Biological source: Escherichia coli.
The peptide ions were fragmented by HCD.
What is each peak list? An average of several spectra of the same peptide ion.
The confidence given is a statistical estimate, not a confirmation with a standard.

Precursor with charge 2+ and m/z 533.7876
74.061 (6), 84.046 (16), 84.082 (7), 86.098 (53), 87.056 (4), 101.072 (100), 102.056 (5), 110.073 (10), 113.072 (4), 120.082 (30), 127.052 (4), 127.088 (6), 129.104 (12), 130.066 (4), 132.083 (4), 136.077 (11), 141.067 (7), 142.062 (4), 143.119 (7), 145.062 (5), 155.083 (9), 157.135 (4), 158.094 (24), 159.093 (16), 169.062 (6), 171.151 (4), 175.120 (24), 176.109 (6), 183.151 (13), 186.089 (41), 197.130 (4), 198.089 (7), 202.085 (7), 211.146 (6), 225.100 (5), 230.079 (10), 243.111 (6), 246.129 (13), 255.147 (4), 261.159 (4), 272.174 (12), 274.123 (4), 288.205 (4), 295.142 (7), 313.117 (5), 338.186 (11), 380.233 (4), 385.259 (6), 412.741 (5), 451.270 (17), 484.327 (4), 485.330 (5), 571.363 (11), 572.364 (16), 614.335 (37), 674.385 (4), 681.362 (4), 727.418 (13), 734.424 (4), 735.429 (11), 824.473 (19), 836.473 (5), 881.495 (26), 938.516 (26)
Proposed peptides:
  [+57.0215]-AGGPLYLYR (confident)
Modifications: carbamidomethylation on the N-terminus
Elemental formula: C50H75N13O13
Matched intensity: 58%
Cleavages seen: 8 of 8
Species: Escherichia coli
Order not fixed by the main ion series: none
Fragment ions: 175.120 -> y1; 338.186 -> y2; 451.270 -> y3; 614.335 -> y4; 727.418 -> y5; 824.473 -> y6; 412.741 -> y6 2+; 881.495 -> y7; 938.516 -> y8; 186.089 -> b2; 243.111 -> b3; 225.100 -> b3-H2O; 101.072 -> a1; 158.094 -> a2; 127.088 -> int(GP-CO); 155.083 -> int(GP); 183.151 -> int(PL-CO); 211.146 -> int(PL); 86.098 -> L/I immonium; 136.077 -> Y immonium